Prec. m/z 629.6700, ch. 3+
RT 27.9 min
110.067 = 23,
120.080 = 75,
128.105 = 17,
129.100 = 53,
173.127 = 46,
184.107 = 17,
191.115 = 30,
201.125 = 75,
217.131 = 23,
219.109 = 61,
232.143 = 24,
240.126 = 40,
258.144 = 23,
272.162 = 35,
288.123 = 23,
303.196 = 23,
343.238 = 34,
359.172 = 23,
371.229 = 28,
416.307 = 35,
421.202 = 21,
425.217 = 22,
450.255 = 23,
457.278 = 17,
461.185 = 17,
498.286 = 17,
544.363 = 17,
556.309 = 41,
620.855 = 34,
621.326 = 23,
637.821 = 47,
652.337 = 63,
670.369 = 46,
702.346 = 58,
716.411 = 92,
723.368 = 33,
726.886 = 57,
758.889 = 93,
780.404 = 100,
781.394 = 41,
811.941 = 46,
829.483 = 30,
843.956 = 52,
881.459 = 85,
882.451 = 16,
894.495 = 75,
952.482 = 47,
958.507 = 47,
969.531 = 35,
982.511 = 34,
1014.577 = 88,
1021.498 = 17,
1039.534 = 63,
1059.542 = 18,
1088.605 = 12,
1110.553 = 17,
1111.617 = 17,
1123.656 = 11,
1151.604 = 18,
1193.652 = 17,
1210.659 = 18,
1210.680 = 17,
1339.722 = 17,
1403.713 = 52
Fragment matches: a2 = 173.127, b2 = 201.125, b3 = 258.144, b4 = 371.229, y4-CH4SO = 457.278, y11^2 = 637.821, y12^2 = 702.346, y13^2 = 758.889, y15-CH4SO^2 = 811.941, y15^2 = 843.956, y8 = 958.507, y9 = 1059.542, y12 = 1403.713
Shortlist:
1) VTGLIESQTPRPSVQM[Oxidation]K | highly likely
Mods: oxidation on M16 | Elemental formula: C80H139N23O27S | Calculated monoisotopic mass: 1885.9931 Da | Error: -2.6 ppm | Intensity explained: 25% | Bond coverage: 7 of 16 | Residues whose order the peaks leave open: V1-T2, S7-Q8, P10-K17

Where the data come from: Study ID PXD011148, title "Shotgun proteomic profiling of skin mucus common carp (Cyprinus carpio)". Derived from Cyprinus carpio. Protein cleavage by trypsin. Measured on TripleTOF 5600.